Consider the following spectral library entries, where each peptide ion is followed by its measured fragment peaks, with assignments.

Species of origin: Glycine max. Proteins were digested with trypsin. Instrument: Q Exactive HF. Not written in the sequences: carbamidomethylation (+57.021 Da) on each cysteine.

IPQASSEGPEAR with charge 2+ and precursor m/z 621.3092
(86.097 24) = L/I immonium; (87.132 12); (101.071 18) = Q immonium; (112.087 13) = R-NH3 immonium; (115.087 24)
(120.081 15); (129.102 22); (175.119 42) = y1; (183.149 14) = a2; (198.124 20) = int. PQ-CO
(211.144 19) = b2; (226.118 98) = int. PQ; (244.165 15); (246.155 44) = y2; (297.154 24) = int. PQA
(507.236 43) = y10-H2O++; (529.271 26) = y5; (564.765 88) = y11++; (745.350 16) = y7; (832.370 64) = y8
(903.405 100) = y9; (1031.465 50) = y10
Estimated probability: 99%